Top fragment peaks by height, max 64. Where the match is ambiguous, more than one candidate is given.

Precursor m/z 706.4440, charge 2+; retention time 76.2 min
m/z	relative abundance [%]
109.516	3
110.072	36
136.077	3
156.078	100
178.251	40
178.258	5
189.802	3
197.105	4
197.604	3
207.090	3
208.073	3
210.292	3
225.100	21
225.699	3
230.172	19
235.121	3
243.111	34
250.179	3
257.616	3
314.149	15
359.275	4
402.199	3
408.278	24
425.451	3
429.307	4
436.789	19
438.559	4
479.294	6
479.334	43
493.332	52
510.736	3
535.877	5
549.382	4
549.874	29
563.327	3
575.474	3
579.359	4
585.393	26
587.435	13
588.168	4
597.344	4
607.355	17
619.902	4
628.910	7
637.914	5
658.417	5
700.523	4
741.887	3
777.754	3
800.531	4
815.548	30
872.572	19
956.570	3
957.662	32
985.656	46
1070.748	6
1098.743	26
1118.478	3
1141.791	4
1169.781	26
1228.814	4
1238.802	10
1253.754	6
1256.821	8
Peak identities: y1 at 156.078 | y2 at 243.111 | y3 at 314.149 | y6 at 597.344 | b1 at 587.435 | b2 at 700.523 | b3 at 815.548 | b4 at 872.572 | b4(2+) at 436.789 | b5 at 985.656 | b5(2+) at 493.332 | b6 at 1098.743 | b6(2+) at 549.874 | b7 at 1169.781 | b7(2+) at 585.393 | b8 at 1256.821 | b8(2+) at 628.910 | y2-18 at 225.100 | b8-18 at 1238.802 | b8-18(2+) at 619.902 | a5 at 957.662 | a6 at 1070.748 | a7 at 1141.791 | a8 at 1228.814 | Imm-H at 110.072 | tag ion at 230.172
Candidate peptides:
  (+229.16)-K(+229.16)IDGLIASH (high, 99%)
PTMs: a TMT 6/10/11-plex tag on the N-terminus and a TMT 6/10/11-plex tag on K1 | Molecular formula: C58[13C]8H112N14[15N]2O17 | Theoretical neutral mass: 1410.8600 Da | Share of listed intensity explained: 71% | Cleavages seen: 8 of 8 | Source protein: VanW family protein (Dhaf_4437, B8FVP0) | Location: 215-223 | Protein's organism: Desulfitobacterium hafniense | Precursor neutral mass: 1410.873 Da | Cleavage: one end was not made by the enzyme

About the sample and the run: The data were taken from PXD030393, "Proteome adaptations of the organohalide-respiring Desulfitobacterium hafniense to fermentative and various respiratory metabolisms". The sample was sourced from Desulfitobacterium hafniense DCB-2. Recorded for this sample: strain: DCB-2; material: cells; extract: OFF-Gel peptide fraction; fraction: 10. Protease used: trypsin. Acquisition details: instrument Orbitrap Fusion Lumos, fragmentation HCD.